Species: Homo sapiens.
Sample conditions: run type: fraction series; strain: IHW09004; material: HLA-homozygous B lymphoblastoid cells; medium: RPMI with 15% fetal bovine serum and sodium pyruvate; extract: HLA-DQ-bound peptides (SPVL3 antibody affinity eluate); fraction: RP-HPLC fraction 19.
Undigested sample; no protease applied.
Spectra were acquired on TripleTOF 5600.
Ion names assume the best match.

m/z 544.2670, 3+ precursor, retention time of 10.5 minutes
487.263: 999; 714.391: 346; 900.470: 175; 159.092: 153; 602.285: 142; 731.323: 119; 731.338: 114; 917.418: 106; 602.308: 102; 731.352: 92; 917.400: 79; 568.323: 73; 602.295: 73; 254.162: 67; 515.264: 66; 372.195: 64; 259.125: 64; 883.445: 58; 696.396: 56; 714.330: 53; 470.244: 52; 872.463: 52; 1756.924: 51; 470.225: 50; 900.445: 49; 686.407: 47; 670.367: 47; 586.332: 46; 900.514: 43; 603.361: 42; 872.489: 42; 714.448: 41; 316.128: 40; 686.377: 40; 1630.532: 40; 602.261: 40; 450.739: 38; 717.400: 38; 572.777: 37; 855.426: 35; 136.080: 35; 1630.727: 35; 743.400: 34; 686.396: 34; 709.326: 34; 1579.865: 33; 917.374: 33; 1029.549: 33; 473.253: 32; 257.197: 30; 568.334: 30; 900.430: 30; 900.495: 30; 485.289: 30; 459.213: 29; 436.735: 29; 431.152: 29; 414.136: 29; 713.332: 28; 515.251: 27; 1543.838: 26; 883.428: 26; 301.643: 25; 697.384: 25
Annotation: y4+ (487.263), y5+ (602.285), y5++ (301.643), y6+ (731.338), y7+ (917.418), y7++ (459.213), b3+ (372.195), b4+ (485.289), b5+ (586.332), b6+ (714.391), b7+ (900.470), b7++ (450.739), b8++ (515.264), b9++ (572.777), y4-NH3+ (470.244), y6-H2O+ (713.332), b5-H2O+ (568.323), b7-NH3+ (883.445), a6+ (686.396), internal PR (254.162), internal WE (316.128), immonium W (159.092)
Best hit: NTRITQWEDPRSQ
ID confidence: very high
Next best: -
Mods: none | Share of listed intensity explained: 59% | Observed mass: 1629.779 Da | Order not fixed by the main ion series: N1-R3, P10-Q13